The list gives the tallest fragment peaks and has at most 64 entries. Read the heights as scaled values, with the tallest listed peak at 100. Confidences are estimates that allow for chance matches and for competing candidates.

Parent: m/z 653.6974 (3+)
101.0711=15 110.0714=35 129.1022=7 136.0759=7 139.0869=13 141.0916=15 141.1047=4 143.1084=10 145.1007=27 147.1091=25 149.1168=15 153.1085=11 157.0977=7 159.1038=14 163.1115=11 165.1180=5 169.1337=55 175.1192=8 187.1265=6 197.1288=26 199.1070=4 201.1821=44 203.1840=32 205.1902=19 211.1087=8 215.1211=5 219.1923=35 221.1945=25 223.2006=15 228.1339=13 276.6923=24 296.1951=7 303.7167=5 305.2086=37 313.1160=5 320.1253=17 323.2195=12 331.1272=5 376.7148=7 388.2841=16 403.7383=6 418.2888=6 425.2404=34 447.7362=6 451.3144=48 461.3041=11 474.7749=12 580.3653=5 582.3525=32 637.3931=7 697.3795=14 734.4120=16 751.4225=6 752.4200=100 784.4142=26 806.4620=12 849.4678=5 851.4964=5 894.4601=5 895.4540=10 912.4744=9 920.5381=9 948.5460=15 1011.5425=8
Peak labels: 451.3144 (y1 +K[iTRAQ8plex]); 582.3525 (y2 +M); 697.3795 (y3 +D); 784.4142 (y4 +S); 912.4744 (y5 +Q); 1011.5425 (y6 +V); 580.3653 (b2 +K[iTRAQ8plex]F); 637.3931 (b3 +G); 752.4200 (b4 +D); 376.7148 (b4 2+); 849.4678 (b5 +P); 425.2404 (b5 2+); 948.5460 (b6 +V); 474.7749 (b6 2+); 894.4601 (y5-H2O); 895.4540 (y5-NH3); 447.7362 (y5-H2O 2+); 734.4120 (b4-H2O); 296.1951 (int PVV); 320.1253 (int FGD); 101.0711 (imm. Q); 305.2086 (tag ion)
Candidates:
1. K[iTRAQ8plex]FGDPVVQSDMK[iTRAQ8plex] | 0.95
PTMs: an iTRAQ 8-plex tag on K1 and an iTRAQ 8-plex tag on K12
Formula: C73[13C]14H143N21[15N]2O25S
Calculated monoisotopic mass: 1958.0757 Da
Explained intensity: 41%
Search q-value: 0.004
Measured neutral mass: 1958.070 Da
Residues the ladder does not order: K1-F2

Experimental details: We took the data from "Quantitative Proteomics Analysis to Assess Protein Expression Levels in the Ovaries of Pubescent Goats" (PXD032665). In terms of species, the sample is from Capra hircus. Conditions of this sample: strain: Anhui white goat; material: ovary; itraq mix: prepubertal and pubertal ovaries. Proteins were digested with trypsin. The measurements were made on Q Exactive HF.